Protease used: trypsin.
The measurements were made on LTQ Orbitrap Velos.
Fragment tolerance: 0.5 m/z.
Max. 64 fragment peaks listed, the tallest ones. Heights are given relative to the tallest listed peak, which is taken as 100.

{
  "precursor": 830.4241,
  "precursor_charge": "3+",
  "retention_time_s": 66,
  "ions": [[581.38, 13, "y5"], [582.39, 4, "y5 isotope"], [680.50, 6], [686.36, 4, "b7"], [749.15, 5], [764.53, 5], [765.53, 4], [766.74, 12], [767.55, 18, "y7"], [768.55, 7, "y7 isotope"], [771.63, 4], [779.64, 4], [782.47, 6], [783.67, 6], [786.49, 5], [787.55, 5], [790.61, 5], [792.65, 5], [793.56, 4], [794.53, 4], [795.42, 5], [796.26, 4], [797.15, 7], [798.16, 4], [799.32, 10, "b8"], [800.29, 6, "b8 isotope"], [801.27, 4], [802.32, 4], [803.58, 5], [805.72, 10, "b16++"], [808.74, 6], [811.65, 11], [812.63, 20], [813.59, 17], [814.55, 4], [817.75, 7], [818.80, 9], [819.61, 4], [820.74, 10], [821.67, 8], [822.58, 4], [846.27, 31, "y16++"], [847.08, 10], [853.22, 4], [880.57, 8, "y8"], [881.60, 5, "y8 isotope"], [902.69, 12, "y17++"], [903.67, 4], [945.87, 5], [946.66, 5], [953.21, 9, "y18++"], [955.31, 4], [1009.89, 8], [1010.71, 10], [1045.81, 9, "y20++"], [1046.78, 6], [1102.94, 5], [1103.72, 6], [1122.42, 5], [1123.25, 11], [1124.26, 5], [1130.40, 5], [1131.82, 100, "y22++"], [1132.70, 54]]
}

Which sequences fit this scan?
NIGDANTIGTRPDNGLLSVGVSYR (confidence 0.99)